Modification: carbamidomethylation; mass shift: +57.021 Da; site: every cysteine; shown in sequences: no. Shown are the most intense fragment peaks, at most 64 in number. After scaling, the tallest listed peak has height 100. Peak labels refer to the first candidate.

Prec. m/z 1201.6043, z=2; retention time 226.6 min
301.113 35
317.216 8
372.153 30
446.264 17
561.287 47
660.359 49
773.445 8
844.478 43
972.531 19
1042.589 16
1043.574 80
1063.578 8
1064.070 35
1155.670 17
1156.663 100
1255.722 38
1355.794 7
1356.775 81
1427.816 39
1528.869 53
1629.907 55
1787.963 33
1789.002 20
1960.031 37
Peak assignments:
| m/z | ion |
|---|---|
| 301.113 | b3 |
| 317.216 | y3 |
| 372.153 | b4 |
| 446.264 | y4 |
| 561.287 | y5 |
| 660.359 | y6 |
| 773.445 | y7 |
| 844.478 | y8 |
| 972.531 | y9 |
| 1043.574 | y10 |
| 1156.663 | y11 |
| 1255.722 | y12 |
| 1356.775 | y13 |
| 1427.816 | y14 |
| 1528.869 | y15 |
| 1629.907 | y16 |
| 1787.963 | y18 |
| 1960.031 | y20 |
Rank 1: ANDAAGDGTTTATVLAQAIVN[+0.9840]EGLK (99%)
PTMs: deamidation on N21; Mass error: -1.3 ppm; Intensity explained: 88%; Backbone bonds with an ion: 18 of 24; Protein: Chaperonin GroEL (groEL, Q88N55); Residues: 81-105; Stretches of unproven order: A1-D3, G6-D7, G8-T9, G23-K25

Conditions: Species: Pseudomonas putida KT2440. Sample conditions: strain: PaW85 (KT2440 isogenic); material: whole cells; genotype: wild type; medium: M9 glucose + casamino acids; time: mid-log phase. Proteolysis: trypsin. Measured on LTQ Orbitrap XL.